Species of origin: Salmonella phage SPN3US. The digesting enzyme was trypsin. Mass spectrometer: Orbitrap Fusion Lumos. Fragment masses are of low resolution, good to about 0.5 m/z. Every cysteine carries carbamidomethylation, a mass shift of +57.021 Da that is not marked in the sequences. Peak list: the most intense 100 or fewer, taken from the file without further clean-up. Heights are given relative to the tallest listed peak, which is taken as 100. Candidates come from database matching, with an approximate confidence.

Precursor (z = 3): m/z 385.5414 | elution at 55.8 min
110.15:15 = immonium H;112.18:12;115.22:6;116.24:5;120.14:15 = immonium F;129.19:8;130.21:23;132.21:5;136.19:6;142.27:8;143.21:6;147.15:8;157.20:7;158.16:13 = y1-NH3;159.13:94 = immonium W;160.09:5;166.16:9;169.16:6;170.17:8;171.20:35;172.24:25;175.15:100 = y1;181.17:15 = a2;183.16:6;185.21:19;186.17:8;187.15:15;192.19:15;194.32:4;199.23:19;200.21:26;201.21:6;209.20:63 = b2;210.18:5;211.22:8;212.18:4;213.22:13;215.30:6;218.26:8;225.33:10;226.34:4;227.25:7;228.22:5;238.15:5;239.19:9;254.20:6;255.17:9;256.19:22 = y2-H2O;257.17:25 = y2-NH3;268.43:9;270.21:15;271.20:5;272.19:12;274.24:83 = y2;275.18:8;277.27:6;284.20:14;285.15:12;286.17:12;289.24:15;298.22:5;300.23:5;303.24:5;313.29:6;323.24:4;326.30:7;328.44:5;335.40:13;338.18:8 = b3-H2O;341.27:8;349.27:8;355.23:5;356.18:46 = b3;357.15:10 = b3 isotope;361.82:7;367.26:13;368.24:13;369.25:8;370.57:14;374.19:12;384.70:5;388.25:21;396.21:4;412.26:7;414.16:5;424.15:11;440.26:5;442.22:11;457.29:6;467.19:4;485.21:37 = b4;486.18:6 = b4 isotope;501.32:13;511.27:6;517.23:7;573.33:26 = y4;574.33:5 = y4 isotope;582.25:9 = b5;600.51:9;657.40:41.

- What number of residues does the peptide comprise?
  9 residues.

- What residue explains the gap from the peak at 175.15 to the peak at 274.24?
  The peaks are 99.09 apart, matching valine (V) with residue mass 99.07.

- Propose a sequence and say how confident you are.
  * AHFEPWIVR (confidence 99%)

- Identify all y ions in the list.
  y1, y2 and y4.

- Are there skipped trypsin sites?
  No site was missed.